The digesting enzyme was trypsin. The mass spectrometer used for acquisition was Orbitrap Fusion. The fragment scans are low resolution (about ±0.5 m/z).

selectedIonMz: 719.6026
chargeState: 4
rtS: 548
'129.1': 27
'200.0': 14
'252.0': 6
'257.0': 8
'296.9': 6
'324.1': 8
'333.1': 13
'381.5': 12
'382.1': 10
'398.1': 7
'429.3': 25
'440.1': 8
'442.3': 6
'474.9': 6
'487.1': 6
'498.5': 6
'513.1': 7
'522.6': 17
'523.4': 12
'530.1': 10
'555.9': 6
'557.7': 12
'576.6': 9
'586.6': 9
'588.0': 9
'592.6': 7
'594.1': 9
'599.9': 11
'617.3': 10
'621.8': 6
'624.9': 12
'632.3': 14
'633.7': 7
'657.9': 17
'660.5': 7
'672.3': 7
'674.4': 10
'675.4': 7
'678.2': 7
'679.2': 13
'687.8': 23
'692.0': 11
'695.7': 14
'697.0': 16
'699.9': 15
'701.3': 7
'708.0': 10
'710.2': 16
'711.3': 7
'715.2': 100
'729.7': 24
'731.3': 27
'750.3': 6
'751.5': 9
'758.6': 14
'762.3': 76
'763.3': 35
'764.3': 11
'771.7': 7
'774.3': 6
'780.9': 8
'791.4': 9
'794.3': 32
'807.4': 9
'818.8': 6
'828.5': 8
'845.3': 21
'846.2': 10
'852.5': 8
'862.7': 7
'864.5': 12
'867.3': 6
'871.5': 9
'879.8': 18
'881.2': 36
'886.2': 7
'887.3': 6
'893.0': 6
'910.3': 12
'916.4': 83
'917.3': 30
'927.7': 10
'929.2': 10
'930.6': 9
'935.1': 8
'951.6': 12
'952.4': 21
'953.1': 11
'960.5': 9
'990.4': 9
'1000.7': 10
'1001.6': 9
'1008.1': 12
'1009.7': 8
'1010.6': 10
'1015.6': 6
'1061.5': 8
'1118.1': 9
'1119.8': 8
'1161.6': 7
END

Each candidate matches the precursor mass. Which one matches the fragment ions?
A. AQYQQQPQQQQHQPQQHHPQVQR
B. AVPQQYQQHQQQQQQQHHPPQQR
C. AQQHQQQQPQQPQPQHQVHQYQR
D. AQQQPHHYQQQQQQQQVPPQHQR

D; AQQQPHHYQQQQQQQQVPPQHQR. Matched b and y ions: 11 for A, 6 for B, 9 for C and 18 for D.

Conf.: 95%
Peak annotations: 200.0 (b(2)), 440.1 (y(3)), 687.8 (b(11)^2 or y(11)^2), 715.2 (precursor-H2O^4), 751.5 (y(12)^2), 762.3 (y(6)), 763.3 (y(6) isotope), 879.8 (y(14)^2 or b(14)^2), 990.4 (b(8)), 1008.1 (b(16)^2)